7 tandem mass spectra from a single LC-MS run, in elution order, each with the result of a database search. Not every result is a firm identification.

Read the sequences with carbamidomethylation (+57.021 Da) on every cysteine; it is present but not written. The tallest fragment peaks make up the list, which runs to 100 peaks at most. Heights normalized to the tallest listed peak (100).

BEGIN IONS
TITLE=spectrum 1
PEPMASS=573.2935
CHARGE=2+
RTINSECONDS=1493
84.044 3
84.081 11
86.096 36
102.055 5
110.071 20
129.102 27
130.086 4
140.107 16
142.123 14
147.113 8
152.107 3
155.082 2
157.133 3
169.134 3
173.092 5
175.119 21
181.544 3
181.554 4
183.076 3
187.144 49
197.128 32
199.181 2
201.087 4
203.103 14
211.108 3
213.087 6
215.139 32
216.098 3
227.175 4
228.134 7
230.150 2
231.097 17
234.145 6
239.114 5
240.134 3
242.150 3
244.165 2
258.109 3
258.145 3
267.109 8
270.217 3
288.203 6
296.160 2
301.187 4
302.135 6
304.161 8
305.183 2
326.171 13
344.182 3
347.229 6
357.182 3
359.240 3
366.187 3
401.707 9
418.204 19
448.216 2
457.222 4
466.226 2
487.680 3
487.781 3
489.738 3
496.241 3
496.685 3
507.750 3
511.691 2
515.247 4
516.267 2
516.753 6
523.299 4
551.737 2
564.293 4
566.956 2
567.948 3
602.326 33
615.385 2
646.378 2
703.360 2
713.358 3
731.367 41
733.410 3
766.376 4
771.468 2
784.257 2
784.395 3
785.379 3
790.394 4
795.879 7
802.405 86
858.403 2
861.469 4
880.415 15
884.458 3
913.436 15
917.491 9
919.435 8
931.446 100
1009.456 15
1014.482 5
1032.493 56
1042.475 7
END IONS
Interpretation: ITEAEK[Propionyl]NER
Certainty: good, 90%
Alternatives: none found
Mods: propionylation on K6
Molecular formula: C47H80N14O19
Monoisotopic mass: 1144.5724 Da
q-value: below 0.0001
Order not fixed by the main ion series: none
Fragment annotation: Imm-E-H2O = 84.044 | Imm-L/I = 86.096 | Imm-E = 102.055 | internal EA-CO = 173.092 | y1 = 175.119 | internal EA-H2O = 183.076 | a2 = 187.144 | b2-H2O = 197.128 | internal EA = 201.087 | internal TE-CO = 203.103 | internal TE-H2O = 213.087 | b2 = 215.139 | internal TE = 231.097 | internal TEA = 302.135 | y2 = 304.161 | b3-H2O = 326.171 | b3 = 344.182 | y5-H2O^2 = 357.182 | y5^2 = 366.187 | y6^2 = 401.707 | y3 = 418.204 | y7-H2O^2 = 457.222 | y7^2 = 466.226 | y8-H2O^2 = 507.750 | y8^2 = 516.753 | parent-H2O^2 = 564.293 | y4 = 602.326 | y5-H2O = 713.358 | y5 = 731.367 | y6-H2O = 784.395 | y6-NH3 = 785.379 | y6 = 802.405 | y7-H2O = 913.436 | y7 = 931.446 | y8-H2O = 1014.482 | y8 = 1032.493

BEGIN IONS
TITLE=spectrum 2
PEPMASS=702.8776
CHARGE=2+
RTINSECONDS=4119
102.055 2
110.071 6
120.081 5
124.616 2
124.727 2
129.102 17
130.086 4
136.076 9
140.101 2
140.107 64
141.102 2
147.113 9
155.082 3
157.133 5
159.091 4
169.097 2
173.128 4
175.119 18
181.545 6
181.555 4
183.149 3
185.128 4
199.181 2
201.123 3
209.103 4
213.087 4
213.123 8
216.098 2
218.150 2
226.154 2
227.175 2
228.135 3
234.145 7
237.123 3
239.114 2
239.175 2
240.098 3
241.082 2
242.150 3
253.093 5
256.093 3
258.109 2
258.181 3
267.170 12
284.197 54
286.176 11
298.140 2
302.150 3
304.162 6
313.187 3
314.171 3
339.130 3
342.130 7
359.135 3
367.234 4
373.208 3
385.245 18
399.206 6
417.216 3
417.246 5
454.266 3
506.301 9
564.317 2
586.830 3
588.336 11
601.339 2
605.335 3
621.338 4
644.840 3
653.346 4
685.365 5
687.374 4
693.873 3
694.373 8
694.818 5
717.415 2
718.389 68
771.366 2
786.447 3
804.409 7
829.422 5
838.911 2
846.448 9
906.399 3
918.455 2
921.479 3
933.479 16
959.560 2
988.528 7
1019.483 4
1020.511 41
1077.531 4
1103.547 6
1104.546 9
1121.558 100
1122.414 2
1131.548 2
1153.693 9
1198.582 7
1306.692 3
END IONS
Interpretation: VK[Propionyl]TSSQPGFLER
Certainty: good, 90%
Alternatives: none found
Mods: propionylation on K2
Molecular formula: C62H101N17O20
Monoisotopic mass: 1403.7409 Da
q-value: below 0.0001
Order not fixed by the main ion series: none
Fragment annotation: Imm-E = 102.055 | Imm-F = 120.081 | internal PG = 155.082 | y1 = 175.119 | internal SQ = 216.098 | internal K[Propionyl]T-CO = 258.181 | b2-NH3 = 267.170 | b2 = 284.197 | internal K[Propionyl]T = 286.176 | internal PGF = 302.150 | y2 = 304.162 | b3-H2O = 367.234 | internal K[Propionyl]TS = 373.208 | b3 = 385.245 | y3 = 417.246 | b4-H2O = 454.266 | y4 = 564.317 | y5 = 621.338 | y11^2 = 653.346 | b6 = 687.374 | parent-H2O^2 = 693.873 | y6 = 718.389 | y7-NH3 = 829.422 | y7 = 846.448 | y8 = 933.479 | y9 = 1020.511 | y10-H2O = 1103.547 | y10 = 1121.558

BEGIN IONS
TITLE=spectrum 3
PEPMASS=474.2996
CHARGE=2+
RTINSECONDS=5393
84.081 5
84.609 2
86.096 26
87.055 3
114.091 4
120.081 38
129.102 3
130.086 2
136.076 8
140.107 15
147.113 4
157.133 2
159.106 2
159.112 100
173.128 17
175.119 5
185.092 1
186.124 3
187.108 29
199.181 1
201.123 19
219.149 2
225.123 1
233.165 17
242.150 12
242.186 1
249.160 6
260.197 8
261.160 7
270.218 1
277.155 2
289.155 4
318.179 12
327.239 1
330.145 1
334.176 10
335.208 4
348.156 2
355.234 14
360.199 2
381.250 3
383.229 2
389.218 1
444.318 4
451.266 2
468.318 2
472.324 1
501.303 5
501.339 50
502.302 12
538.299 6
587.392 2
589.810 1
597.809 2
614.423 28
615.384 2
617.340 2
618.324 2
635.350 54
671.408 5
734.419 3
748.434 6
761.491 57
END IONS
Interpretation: SVFLGK[Propionyl]IK
Certainty: good, 90%
Alternatives: none found
Mods: propionylation on K6
Molecular formula: C46H78N10O11
Monoisotopic mass: 946.5852 Da
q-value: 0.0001
Order not fixed by the main ion series: S1-V2
Fragment annotation: Imm-K-NH3 = 84.081 | Imm-L/I = 86.096 | Imm-F = 120.081 | y1-H2O = 129.102 | y1-NH3 = 130.086 | y1 = 147.113 | a2 = 159.112 | b2 = 187.108 | internal FL-CO = 233.165 | internal GK[Propionyl] = 242.150 | y2-H2O = 242.186 | y2 = 260.197 | internal FL = 261.160 | internal FLG = 318.179 | b3 = 334.176 | internal LGK[Propionyl] = 355.234 | y6^2 = 381.250 | y3 = 444.318 | internal LGK[Propionyl]I = 468.318 | y4 = 501.339 | internal FLGK[Propionyl] = 502.302 | y5 = 614.423 | y6 = 761.491

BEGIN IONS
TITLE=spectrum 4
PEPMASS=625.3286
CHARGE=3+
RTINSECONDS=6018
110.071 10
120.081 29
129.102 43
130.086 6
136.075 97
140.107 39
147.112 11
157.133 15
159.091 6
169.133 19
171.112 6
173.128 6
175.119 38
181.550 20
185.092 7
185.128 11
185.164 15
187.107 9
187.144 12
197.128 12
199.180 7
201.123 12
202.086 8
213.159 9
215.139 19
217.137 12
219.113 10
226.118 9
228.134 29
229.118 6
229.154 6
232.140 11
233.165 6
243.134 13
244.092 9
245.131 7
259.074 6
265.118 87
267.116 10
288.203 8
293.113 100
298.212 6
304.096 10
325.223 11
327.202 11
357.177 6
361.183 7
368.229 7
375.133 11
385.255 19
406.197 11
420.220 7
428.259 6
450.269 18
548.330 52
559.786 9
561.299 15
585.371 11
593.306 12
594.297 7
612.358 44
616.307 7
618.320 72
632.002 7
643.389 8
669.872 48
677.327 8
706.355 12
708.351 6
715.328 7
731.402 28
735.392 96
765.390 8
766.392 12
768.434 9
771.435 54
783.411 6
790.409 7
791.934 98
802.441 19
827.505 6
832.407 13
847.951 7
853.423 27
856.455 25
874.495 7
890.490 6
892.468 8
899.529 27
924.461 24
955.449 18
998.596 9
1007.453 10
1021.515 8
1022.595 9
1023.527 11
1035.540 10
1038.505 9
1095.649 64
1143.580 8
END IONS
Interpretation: DKQNK[Propionyl]PTGFALGSIEGR
Certainty: speculative, 20%
Alternatives: DK[Propionyl]QNKPTGFALGSIEGR, speculative, 15%
Fragment annotation, assuming the first: Imm-F = 120.081 | y1 = 175.119 | b2-H2O = 226.118 | y2 = 232.140 | y3 = 361.183 | y5 = 561.299 | y6 = 618.320 | y7 = 731.402 | y8 = 802.441 | b10 = 1143.580

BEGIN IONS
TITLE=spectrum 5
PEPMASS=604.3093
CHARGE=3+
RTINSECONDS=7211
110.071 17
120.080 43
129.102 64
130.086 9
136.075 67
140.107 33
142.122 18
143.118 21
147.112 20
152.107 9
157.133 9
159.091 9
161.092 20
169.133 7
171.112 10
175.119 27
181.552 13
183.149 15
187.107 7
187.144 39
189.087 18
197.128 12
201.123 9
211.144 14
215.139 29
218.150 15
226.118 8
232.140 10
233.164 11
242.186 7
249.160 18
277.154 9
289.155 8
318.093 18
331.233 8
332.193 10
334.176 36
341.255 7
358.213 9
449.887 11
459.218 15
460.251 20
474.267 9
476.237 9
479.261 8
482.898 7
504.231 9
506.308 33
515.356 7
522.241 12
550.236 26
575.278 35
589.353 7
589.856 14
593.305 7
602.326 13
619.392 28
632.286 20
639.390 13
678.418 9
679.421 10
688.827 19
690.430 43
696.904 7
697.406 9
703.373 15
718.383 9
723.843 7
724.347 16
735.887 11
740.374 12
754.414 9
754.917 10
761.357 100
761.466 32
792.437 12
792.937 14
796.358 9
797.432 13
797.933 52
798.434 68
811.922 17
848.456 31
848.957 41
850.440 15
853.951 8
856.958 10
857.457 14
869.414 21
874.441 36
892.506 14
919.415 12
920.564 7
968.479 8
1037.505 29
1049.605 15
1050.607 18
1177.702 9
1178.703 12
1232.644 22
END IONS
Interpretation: TSFDKPDQMAALFK[Propionyl]R
Certainty: good, 90%
Alternatives: none found
Mods: propionylation on K14
Molecular formula: C81H127N21O24S
Monoisotopic mass: 1809.9084 Da
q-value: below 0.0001
Order not fixed by the main ion series: T1-S2, F3-K5, P6-Q8, F13-K14
Fragment annotation: Imm-F = 120.080 | a2 = 161.092 | y1 = 175.119 | b2 = 189.087 | y3 = 506.308 | y4 = 619.392 | y5 = 690.430 | y6 = 761.466 | y13^2 = 811.922 | y7 = 892.506 | b8 = 919.415 | y10 = 1232.644

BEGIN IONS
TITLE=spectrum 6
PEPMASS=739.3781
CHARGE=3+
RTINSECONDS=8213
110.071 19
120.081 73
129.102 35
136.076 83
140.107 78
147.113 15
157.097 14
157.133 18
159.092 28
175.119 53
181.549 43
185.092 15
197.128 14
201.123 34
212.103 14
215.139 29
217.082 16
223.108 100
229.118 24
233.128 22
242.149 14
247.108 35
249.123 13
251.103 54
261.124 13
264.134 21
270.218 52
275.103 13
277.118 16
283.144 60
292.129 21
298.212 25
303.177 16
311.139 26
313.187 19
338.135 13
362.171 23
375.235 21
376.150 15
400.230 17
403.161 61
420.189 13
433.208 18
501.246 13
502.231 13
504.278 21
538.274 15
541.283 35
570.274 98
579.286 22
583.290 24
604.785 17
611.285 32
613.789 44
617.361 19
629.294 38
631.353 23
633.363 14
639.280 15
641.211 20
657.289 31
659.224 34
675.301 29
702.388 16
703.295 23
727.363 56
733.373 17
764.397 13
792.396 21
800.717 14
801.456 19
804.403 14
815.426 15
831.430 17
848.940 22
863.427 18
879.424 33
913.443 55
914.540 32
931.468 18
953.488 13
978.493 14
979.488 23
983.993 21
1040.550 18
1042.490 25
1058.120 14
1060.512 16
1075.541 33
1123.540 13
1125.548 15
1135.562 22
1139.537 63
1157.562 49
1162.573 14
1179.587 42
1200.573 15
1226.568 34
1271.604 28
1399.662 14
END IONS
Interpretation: QYQVLK[Propionyl]QNPFWWTHQR via the M+1 peak
Certainty: good, 90%
Alternatives: none found
Mods: propionylation on K6
Molecular formula: C105H147N29O25
Monoisotopic mass: 2214.1123 Da
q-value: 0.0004
Order not fixed by the main ion series: Q1-Y2, T13-H14
Fragment annotation: Imm-H = 110.071 | Imm-F = 120.081 | Imm-Y = 136.076 | Imm-W = 159.092 | y1 = 175.119 | a2 = 264.134 | b2-NH3 = 275.103 | b2 = 292.129 | y2 = 303.177 | b3-NH3 = 403.161 | b3 = 420.189 | b4-H2O = 501.246 | b4-NH3 = 502.231 | internal YQVL = 504.278 | y4 = 541.283 | y8^2 = 579.286 | y5 = 727.363 | parent-NH3^3 = 733.373 | y11^2 = 792.396 | y12^2 = 848.940 | y6 = 913.443 | y14-H2O^2 = 953.488 | b8-H2O = 1040.550 | y7 = 1060.512 | y8 = 1157.562 | y9 = 1271.604 | y10 = 1399.662

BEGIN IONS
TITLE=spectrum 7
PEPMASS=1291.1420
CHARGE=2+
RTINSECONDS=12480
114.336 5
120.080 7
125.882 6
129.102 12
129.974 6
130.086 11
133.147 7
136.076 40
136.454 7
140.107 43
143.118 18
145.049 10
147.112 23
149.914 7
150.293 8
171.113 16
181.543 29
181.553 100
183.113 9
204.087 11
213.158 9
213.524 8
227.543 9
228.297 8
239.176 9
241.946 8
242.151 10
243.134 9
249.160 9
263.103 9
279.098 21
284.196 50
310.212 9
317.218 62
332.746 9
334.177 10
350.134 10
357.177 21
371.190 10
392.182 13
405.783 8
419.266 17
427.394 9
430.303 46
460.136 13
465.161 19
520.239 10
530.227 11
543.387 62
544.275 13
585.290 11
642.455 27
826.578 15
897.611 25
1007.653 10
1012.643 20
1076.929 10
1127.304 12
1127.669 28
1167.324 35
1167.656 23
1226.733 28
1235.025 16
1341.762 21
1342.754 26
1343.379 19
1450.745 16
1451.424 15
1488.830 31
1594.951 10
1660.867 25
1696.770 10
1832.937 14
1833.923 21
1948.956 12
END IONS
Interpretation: LGIYDADGDGDFDVDDAK[Propionyl]VLLGLK via the M+1 peak
Certainty: good, 90%
Alternatives: none found
Mods: propionylation on K18
Molecular formula: C115H178N26O41
Monoisotopic mass: 2579.2643 Da
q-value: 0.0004
Order not fixed by the main ion series: L1-G2, Y4-D7, G8-D9, G10-D11, G22-L23
Fragment annotation: Imm-F = 120.080 | y1-H2O = 129.102 | y1-NH3 = 130.086 | Imm-Y = 136.076 | a2 = 143.118 | y1 = 147.112 | b2 = 171.113 | internal VL = 213.158 | internal DF = 263.103 | internal YD = 279.098 | b3 = 284.196 | y3 = 317.218 | internal GIY = 334.177 | internal YDA = 350.134 | internal DAK[Propionyl] = 371.190 | internal IYD = 392.182 | y4 = 430.303 | internal YDAD = 465.161 | y5 = 543.387 | b5-H2O = 544.275 | y6 = 642.455 | y7 = 826.578 | y8 = 897.611 | y9 = 1012.643 | y10 = 1127.669 | y11 = 1226.733 | y12 = 1341.762 | y12 iso1 = 1342.754 | y13 = 1488.830 | y15 = 1660.867 | y17 = 1832.937

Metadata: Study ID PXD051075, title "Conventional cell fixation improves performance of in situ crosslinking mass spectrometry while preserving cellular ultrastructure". Species in the dataset: Escherichia coli and Homo sapiens. Recorded for this sample: strain: A549; material: cells; treatment: 4% formaldehyde fixation; dose: 1 mM labeling reagent; time: 30 min labeling; medium: Ham's F-12K with 10% FBS. Digested with trypsin. Fragmentation by HCD; spectra measured on Orbitrap Eclipse.